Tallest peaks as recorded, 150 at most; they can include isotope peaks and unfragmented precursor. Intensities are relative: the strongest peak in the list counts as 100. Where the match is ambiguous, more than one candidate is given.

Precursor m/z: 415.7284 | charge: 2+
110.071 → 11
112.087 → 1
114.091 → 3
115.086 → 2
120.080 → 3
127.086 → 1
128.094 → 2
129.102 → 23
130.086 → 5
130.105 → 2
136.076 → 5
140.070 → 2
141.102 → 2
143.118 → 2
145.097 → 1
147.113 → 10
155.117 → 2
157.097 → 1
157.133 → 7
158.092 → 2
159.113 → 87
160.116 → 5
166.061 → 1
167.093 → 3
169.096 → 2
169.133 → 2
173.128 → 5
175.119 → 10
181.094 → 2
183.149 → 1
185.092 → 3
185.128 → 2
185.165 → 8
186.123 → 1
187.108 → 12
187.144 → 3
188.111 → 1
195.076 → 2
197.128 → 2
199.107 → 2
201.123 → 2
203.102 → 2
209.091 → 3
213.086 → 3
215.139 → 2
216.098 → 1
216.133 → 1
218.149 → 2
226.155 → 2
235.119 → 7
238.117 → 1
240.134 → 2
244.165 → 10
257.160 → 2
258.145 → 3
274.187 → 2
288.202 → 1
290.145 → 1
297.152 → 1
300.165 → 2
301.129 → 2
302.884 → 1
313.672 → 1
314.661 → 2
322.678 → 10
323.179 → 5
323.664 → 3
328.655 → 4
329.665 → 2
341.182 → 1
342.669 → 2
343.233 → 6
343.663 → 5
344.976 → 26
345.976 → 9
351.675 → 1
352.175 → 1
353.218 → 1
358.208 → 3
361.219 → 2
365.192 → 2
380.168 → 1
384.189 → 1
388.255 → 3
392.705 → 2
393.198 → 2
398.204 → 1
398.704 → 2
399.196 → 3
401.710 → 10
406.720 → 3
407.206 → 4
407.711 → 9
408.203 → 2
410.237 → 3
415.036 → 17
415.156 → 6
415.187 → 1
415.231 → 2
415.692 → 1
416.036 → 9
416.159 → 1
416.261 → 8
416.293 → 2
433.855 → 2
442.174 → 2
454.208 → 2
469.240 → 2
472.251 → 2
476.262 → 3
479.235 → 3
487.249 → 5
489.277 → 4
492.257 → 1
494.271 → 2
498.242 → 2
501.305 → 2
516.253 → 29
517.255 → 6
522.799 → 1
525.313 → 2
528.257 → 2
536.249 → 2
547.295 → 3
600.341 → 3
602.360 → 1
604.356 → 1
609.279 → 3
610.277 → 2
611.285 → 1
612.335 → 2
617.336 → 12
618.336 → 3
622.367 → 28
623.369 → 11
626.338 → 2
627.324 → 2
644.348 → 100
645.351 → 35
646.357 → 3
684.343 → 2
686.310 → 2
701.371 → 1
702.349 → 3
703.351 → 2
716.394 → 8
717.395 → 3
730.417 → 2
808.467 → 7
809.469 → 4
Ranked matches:
- KHEVPAK with a sodium ion in place of a proton (+21.982 Da) (unlocalised) 35%
Neutral mass: 829.442 Da
Explained peaks: 147.113 y1, 218.149 y2, 702.349 y6, 516.253 b4, 684.343 b6, 129.102 y1-18, 130.086 y1-17, 201.123 y2-17, 498.242 b4-18, 406.720 precursor-18^2, 110.071 H immonium, 130.105 y1-18 iso1, 517.255 b4 iso1, 703.351 y6 iso1

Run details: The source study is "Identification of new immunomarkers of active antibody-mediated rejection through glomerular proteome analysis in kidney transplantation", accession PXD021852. The specimen is from Homo sapiens. Conditions of this sample: material: laser-microdissected glomeruli from FFPE kidney allograft biopsy. The digestion used trypsin. Acquisition was done on Orbitrap Fusion Lumos.